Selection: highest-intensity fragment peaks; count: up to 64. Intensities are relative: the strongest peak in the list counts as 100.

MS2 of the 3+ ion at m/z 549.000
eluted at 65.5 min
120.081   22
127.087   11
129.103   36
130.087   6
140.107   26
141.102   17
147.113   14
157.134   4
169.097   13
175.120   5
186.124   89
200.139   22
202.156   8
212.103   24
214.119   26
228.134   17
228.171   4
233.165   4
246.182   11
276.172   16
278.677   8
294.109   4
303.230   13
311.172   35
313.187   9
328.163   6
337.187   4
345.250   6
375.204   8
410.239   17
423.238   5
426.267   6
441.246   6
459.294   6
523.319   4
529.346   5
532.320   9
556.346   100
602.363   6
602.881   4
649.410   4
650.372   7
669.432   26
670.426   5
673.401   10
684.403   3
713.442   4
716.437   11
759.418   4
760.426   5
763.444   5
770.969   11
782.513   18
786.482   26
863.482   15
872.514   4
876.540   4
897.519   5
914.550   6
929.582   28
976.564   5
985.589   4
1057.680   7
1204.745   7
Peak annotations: 147.11 is y1 | 246.18 is y2 | 345.25 is y3 | 459.29 is y4 | 556.35 is y5 | 278.68 is y5^2+ | 669.43 is y6 | 782.51 is y7 | 929.58 is y8 | 1057.68 is y9 | 529.35 is y9^2+ | 1204.75 is y10 | 602.88 is y10^2+ | 716.44 is y12^2+ | 214.12 is b2 | 328.16 is b3 | 441.25 is b4 | 863.48 is b7 | 976.56 is b8 | 129.10 is y1-H2O | 130.09 is y1-NH3 | 228.17 is y2-H2O | 423.24 is b4-H2O | 186.12 is a2 | 200.14 is internal NI-CO | 212.10 is internal PN | 228.13 is internal NI | 276.17 is internal FK | 311.17 is internal PNV | 313.19 is internal NVV | 375.20 is internal NIF | 410.24 is internal PNVV | 120.08 is immonium F
Best candidate: NVNIFKFIIPNVVK
Conf.: 99%
Calculated mass: 1643.9763 Da | Taxon: Homo sapiens

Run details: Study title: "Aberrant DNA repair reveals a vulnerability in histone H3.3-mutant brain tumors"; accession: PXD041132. The sample was sourced from Homo sapiens. Experimental condition: strain: U2OS; material: cells (histone gel bands from total extract). Proteins were cut into peptides with trypsin. Fragmentation by HCD; spectra measured on Q Exactive HF.